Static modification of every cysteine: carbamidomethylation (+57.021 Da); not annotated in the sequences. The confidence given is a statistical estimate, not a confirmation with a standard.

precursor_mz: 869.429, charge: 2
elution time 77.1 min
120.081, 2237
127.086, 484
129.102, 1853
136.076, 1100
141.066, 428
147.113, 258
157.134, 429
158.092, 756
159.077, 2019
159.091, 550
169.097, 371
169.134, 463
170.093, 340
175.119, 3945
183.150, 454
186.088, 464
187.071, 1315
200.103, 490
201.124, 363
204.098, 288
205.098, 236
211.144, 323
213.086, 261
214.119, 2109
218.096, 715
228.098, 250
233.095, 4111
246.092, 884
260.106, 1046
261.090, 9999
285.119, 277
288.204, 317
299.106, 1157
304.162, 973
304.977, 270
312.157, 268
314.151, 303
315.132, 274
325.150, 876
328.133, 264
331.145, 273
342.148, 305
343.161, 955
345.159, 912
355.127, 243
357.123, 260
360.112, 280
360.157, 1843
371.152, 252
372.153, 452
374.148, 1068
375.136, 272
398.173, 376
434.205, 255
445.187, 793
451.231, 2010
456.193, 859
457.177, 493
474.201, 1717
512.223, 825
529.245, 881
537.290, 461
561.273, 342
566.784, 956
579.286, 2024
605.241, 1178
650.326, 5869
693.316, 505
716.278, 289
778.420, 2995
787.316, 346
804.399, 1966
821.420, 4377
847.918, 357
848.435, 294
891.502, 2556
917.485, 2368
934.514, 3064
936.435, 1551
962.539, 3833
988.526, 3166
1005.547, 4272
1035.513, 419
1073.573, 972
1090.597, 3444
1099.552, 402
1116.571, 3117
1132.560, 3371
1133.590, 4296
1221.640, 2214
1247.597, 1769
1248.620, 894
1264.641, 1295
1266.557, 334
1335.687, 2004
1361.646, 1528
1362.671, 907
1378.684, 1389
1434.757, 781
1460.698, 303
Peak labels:
m/z 175.119: y1+ +R
m/z 304.162: y2+ +E
m/z 451.231: y3+ +F
m/z 579.286: y4+ +Q
m/z 650.326: y5+ +A
m/z 821.420: y6+ +K[+43.0058]
m/z 934.514: y7+ +L
m/z 1005.547: y8+ +A
m/z 1133.590: y9+ +Q
m/z 1264.641: y10+ +M
m/z 1378.684: y11+ +N
m/z 261.090: b2+ +ME
m/z 360.157: b3+ +V
m/z 474.201: b4+ +N
m/z 605.241: b5+ +M
m/z 158.092: y1-NH3+
m/z 434.205: y3-NH3+
m/z 561.273: y4-H2O+
m/z 804.399: y6-NH3+
m/z 917.485: y7-NH3+
m/z 988.526: y8-NH3+
m/z 1116.571: y9-NH3+
m/z 1247.597: y10-NH3+
m/z 1361.646: y11-NH3+
m/z 342.148: b3-H2O+
m/z 456.193: b4-H2O+
m/z 457.177: b4-NH3+
m/z 716.278: b6-NH3+
m/z 787.316: b7-NH3+
m/z 233.095: a2+
m/z 200.103: int. QA
m/z 214.119: int. VN
m/z 218.096: int. NM-CO
m/z 246.092: int. NM
m/z 260.106: int. MQ
m/z 325.150: int. EVN-H2O
m/z 331.145: int. MQA
m/z 343.161: int. EVN
m/z 345.159: int. VNM
m/z 374.148: int. NMQ
m/z 445.187: int. NMQA
m/z 120.081: immonium F
Putative peptide: MEVNMQALK[+43.0058]AQFER, probability 0.90
Mods: carbamylation on K9
Monoisotopic mass: 1736.8338 Da
Matched intensity: 63%
Cleavages seen: 12 of 13
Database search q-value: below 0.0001
Order taken from the database: M1-E2

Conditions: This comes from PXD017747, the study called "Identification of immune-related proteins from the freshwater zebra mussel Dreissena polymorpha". The analysed material came from Dreissena polymorpha. Digestion protease: trypsin. The instrument was Q Exactive HF.